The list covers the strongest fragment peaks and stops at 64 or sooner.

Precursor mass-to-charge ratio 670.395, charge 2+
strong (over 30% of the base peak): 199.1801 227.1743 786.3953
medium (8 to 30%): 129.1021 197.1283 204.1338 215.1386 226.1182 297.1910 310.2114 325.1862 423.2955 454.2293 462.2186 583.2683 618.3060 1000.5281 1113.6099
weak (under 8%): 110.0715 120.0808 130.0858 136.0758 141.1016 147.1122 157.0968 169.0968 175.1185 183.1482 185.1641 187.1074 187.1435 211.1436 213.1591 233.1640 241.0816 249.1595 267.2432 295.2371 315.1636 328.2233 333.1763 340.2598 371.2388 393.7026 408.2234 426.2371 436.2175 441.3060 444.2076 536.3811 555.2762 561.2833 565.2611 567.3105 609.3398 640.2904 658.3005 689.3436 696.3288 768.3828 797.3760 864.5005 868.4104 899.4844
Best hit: IIITIPAGVEEGK
Confidence: 99%
PTMs: none; Theoretical neutral mass: 1338.7759 Da; Intensity explained: 85%; Backbone bonds with an ion: 11 of 12; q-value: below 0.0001; Observed mass: 1338.775 Da; Order not fixed by the main ion series: none
Annotated peaks:
y1-H2O: 129.1021
y1-NH3: 130.0858
PA-CO internal: 141.1016
y1: 147.1122
GV internal: 157.0968
PA internal: 169.0968
IP-CO internal: 183.1482
y2-NH3: 187.1074
IT-CO internal: 187.1435
IT-H2O internal: 197.1283
a2: 199.1801
y2: 204.1338
IP internal: 211.1436
IT internal: 215.1386
PAG internal: 226.1182
b2: 227.1743
IIT-H2O internal: 310.2114
y3-H2O: 315.1636
PAGV internal: 325.1862
IIT internal: 328.2233
y3: 333.1763
b3: 340.2598
y8++: 393.7026
b4-H2O: 423.2955
b4: 441.3060
y4-H2O: 444.2076
PAGVE internal: 454.2293
y4: 462.2186
b5-H2O: 536.3811
y5: 561.2833
PAGVEE internal: 583.2683
y6: 618.3060
y7: 689.3436
y8-H2O: 768.3828
y8: 786.3953
y9: 899.4844
y10: 1000.5281
y11: 1113.6099

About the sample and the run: Experimental condition: material: cell pellet. The proteins were cleaved with trypsin. What were the spectra measured on? Q Exactive.